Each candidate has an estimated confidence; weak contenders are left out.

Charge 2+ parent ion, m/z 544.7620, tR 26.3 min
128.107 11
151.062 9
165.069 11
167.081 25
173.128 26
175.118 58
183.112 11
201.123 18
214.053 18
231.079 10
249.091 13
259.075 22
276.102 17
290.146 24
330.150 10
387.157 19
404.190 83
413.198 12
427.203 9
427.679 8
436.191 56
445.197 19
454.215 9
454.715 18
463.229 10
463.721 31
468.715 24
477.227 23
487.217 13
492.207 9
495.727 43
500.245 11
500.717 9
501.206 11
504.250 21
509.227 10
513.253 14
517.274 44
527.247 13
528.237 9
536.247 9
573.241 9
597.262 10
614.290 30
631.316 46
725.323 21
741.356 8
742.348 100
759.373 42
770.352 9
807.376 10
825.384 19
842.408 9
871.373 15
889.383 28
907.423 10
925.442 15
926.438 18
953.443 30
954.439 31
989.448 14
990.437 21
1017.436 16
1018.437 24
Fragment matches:
175.12  y1
290.15  y2
404.19  y3
517.27  y4
631.32  y5
759.37  y6
989.45  y8
183.11  b2
330.15  b3
387.16  y3-17
500.25  y4-17
614.29  y5-17
741.36  y6-18
742.35  y6-17
842.41  y7-64
889.38  y7-17
445.20  y7-17^2
536.25  prec-17^2
231.08  internal-T(-h2o)M(ox)
276.10  internal-M(ox)Q
Ranking: {"VT(-h2o)M(ox)QNLNDR": 0.90}
Elemental formula: C43H73N15O16S
Theoretical neutral mass: 1087.5080 Da
Intensity explained: 44%
Backbone bonds with an ion: 8 of 8
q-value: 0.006
Observed mass: 1087.509 Da
Residues the ladder does not order: none

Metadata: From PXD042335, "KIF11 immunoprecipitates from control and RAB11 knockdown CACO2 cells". The sample derives from Homo sapiens. Sample conditions: strain: Caco2; material: cell lysate immunoprecipitate. enzyme=trypsin. Tandem mass spectra were obtained on Q Exactive HF by means of HCD fragmentation.